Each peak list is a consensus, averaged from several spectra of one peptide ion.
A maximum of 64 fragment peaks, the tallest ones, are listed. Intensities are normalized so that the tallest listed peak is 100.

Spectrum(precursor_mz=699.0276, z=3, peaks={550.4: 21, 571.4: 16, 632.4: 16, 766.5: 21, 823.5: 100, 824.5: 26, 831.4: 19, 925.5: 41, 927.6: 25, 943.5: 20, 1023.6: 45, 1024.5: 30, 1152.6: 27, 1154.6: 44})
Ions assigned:
mz,ion
550.4,y(6)
766.5,y(8) +ES
823.5,y(9) +G
1023.6,y(11) +VT
1152.6,y(12) +E
943.5,b(8)
925.5,b(18)^2+
824.5,y(9) isotope
1024.5,y(11) isotope
Possible peptides:
1. MQEEIAQLEVTGESGAGL[Label:13C(6)]VK (90%)
Molecular formula: C82[13C]6H149N23O33S
Theoretical neutral mass: 2094.0610 Da
Protein match: Nucleoid-associated protein YbaB (ybaB, P0A8B5)
Protein positions: 24-43
Stretches of unproven order: M1-L8, V10-T11, E13-S14, G15-L18, V19-K20

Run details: Organism: Escherichia coli. Fragmentation type: HCD. Low-resolution MS/MS; allow 0.5 m/z on fragment masses.